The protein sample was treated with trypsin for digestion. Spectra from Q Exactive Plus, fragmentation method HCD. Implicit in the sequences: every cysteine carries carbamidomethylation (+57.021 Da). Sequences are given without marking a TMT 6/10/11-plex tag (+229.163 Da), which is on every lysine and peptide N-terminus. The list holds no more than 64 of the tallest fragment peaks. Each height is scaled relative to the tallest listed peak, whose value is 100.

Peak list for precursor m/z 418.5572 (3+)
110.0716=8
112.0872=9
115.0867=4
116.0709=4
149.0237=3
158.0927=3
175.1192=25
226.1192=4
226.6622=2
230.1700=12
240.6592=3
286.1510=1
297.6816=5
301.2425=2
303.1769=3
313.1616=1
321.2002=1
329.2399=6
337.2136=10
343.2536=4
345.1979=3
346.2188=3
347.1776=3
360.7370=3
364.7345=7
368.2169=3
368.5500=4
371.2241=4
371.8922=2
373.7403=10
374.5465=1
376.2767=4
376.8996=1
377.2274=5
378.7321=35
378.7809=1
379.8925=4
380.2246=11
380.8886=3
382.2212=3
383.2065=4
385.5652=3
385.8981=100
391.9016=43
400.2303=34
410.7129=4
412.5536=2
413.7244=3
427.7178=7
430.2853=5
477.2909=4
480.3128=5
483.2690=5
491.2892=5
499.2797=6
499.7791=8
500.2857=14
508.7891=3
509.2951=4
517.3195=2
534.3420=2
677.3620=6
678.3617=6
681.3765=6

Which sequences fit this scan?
{"VTSRT[+79.9663]PQR": "almost certain"}

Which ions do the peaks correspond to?
175.1192 = y1; 303.1769 = y2; 400.2303 = y3; 329.2399 = b1; 430.2853 = b2; 517.3195 = b3; 337.2136 = b4 2+; 427.7178 = b5 2+; 158.0927 = y1-NH3; 286.1510 = y2-NH3; 382.2212 = y3-H2O; 383.2065 = y3-NH3; 483.2690 = y4-H3PO4; 378.7321 = b5-H3PO4 2+; 491.2892 = b7-H3PO4 2+; 301.2425 = a1; 385.8981 = precursor-H3PO4 3+; 412.5536 = precursor-H2O 3+; 226.1192 = int(PQ); 112.0872 = imm(R-NH3); 230.1700 = cleaved tag

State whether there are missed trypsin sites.
n = 1; after R4.

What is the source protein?
Serine/arginine repetitive matrix protein 2 (Srrm2, Q8BTI8), residues 915 to 922.

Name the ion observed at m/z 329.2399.
Ion b1 is the peak at m/z 329.2399: the first residue (V), charge 1+.

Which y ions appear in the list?
y1, y2 and y3.